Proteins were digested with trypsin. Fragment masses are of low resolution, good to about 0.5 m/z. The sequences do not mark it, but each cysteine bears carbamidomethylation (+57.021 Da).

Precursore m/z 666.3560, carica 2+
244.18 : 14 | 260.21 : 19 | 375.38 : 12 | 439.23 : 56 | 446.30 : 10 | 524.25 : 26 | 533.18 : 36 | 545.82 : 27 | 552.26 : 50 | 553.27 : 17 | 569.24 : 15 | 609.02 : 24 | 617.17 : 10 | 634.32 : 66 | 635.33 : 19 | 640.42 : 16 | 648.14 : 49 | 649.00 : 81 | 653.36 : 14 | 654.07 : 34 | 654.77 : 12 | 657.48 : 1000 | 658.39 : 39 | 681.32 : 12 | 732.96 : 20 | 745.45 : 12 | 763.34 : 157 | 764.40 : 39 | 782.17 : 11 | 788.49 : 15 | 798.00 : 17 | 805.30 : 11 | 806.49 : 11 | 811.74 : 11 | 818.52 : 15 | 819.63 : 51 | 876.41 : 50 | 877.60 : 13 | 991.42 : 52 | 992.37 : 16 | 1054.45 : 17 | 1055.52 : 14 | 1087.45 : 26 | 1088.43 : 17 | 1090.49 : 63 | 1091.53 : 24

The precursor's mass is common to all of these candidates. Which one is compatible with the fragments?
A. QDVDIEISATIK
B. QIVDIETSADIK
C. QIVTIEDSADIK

Candidate B. The b and y ions that match come to 3 for A, 12 for B and 8 for C.

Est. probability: 99%
Marked peaks: {"b4-NH3": 439.23, "y5": 533.18, "y10++": 545.82, "b5-NH3": 552.26, "b5-NH3 M+1": 553.27, "y6": 634.32, "y6 M+1": 635.33, "precursor-H2O++": 657.48, "y7": 763.34, "y7 M+1": 764.40, "y8": 876.41, "y8 M+1": 877.60, "y9": 991.42, "y9 M+1": 992.37, "y10": 1090.49, "y10 M+1": 1091.53}